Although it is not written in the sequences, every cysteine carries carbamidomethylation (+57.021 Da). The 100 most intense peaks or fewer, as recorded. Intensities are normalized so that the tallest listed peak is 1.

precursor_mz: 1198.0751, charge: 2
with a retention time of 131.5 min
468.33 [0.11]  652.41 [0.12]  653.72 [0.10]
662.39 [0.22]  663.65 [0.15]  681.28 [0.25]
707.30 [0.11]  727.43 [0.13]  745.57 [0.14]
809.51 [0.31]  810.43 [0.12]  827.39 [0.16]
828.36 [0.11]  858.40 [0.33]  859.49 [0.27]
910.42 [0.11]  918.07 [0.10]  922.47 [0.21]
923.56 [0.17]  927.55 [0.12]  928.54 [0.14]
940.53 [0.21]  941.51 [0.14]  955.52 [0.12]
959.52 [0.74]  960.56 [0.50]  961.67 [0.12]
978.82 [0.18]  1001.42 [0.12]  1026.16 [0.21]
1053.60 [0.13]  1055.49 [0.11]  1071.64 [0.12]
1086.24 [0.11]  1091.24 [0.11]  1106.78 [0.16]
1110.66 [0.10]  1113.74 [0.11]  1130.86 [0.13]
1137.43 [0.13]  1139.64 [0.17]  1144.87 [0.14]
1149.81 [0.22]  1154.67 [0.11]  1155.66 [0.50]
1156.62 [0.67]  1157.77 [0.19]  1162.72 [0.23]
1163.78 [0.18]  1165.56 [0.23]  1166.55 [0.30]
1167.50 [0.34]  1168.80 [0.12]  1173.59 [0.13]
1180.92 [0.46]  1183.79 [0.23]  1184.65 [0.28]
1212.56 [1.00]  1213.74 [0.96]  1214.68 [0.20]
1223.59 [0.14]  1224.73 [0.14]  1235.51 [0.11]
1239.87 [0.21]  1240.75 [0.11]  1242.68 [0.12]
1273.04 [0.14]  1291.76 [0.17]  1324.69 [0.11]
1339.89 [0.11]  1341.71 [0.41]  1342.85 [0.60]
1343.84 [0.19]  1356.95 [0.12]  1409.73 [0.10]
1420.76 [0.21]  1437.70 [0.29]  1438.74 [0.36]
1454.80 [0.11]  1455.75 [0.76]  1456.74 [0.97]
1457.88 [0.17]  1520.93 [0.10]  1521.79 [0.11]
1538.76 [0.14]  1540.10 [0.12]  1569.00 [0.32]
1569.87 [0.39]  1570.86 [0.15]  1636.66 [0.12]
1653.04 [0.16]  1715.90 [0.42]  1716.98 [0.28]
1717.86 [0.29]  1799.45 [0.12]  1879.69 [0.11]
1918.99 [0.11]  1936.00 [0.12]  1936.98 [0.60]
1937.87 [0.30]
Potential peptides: {"AGSMIGYFLNEGPVTNFEQANK[+8.0142]": 0.99}
Mods: a heavy SILAC label on K22 | Chemical formula: C100[13C]6H159N25[15N]2O34S | Share of listed intensity explained: 44% | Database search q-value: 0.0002 | Protein: Glutamate-1-semialdehyde 2,1-aminomutase 1 (hemL1, A6QHK1) | Position in protein: 352-373 | Stretches of unproven order: G2-I5, G6-Y7, P13-V14, N16-E18, Q19-K22
Explained peaks:
y4+	468.33
a7+	652.41
b7-H2O+	662.39
y6-NH3+	727.43
b8-H2O+	809.51
b8-H2O+ iso1	810.43
b8+	827.39
b8+ iso1	828.36
y7+	858.40
b9-H2O+	922.47
b9+	940.53
y8+	959.52
y8+ iso1	960.56
y10+	1155.66
y21++	1162.72
b11-H2O+	1165.56
b11-NH3+	1166.55
y11+	1212.56
y11+ iso1	1213.74
b12-NH3+	1223.59
y12-NH3+	1324.69
y12+	1341.71
y13-H2O+	1437.70
y13-NH3+	1438.74
y13+	1455.75
y14+	1569.00
y14+ iso1	1569.87
y15+	1715.90
y15+ iso1	1716.98
y17-NH3+	1918.99
y17+	1936.00

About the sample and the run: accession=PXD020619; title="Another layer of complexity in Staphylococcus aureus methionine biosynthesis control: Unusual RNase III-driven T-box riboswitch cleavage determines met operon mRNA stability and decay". The material is from Staphylococcus aureus subsp. aureus str. Newman. The proteins underwent trypsin digestion. The peptide ions were fragmented by CID. Fragment tolerance: 0.5 m/z.